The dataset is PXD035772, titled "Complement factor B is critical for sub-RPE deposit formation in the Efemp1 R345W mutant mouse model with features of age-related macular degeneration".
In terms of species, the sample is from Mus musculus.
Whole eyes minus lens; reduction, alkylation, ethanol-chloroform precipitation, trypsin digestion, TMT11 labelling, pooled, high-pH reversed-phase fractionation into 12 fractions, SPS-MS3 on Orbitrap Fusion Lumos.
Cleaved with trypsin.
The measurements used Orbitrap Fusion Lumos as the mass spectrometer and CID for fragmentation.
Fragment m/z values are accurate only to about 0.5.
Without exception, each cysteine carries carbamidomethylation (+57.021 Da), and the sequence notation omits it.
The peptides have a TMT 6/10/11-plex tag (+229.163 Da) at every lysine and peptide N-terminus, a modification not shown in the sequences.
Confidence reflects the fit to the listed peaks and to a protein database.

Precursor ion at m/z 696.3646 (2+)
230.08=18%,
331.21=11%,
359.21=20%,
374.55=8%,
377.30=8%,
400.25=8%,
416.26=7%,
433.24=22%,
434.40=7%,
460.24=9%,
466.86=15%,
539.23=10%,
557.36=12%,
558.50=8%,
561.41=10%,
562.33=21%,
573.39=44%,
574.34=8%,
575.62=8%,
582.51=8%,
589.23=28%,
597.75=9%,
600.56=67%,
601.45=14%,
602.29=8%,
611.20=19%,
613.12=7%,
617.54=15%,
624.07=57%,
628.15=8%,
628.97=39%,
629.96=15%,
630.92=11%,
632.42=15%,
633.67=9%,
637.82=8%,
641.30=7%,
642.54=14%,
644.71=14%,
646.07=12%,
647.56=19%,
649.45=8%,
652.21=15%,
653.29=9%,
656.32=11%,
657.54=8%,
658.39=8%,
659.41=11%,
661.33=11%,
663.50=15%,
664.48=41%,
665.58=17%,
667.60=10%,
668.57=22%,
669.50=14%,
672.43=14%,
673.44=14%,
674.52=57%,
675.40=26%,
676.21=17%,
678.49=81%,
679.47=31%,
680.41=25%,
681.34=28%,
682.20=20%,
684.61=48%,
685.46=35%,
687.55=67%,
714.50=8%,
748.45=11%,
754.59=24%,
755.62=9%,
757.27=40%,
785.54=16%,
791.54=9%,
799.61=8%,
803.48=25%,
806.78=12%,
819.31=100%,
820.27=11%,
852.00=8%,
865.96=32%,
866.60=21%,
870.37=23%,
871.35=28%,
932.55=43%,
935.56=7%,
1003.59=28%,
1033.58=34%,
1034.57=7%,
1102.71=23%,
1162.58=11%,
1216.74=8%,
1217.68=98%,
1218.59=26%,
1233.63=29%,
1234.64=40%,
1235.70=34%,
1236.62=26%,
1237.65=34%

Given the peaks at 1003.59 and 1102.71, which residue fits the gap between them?
Gap: 99.12 | Match: valine (V) | Residue mass: 99.07

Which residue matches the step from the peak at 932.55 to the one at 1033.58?
Delta = 101.03; match: threonine (T) (residue mass 101.05).

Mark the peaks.
573.39 = y5 | 803.48 = y7 | 932.55 = y8 | 466.86 = y8^2 | 1033.58 = y9 | 359.21 = b1 | 589.23 = b3 | 819.31 = b5 | 1003.59 = b7 | 1102.71 = b8 | 1217.68 = b9 | 672.43 = b4-H2O | 331.21 = a1 | 561.41 = a3 | 460.24 = y4 or b2 | 687.55 = precursor-H2O^2 | 574.34 = y5 M+1 | 820.27 = b5 M+1 | 1034.57 = y9 M+1 | 1218.59 = b9 M+1

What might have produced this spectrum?
ETETELAVDR
Match confidence: almost certain, 99%
Also possible: nothing close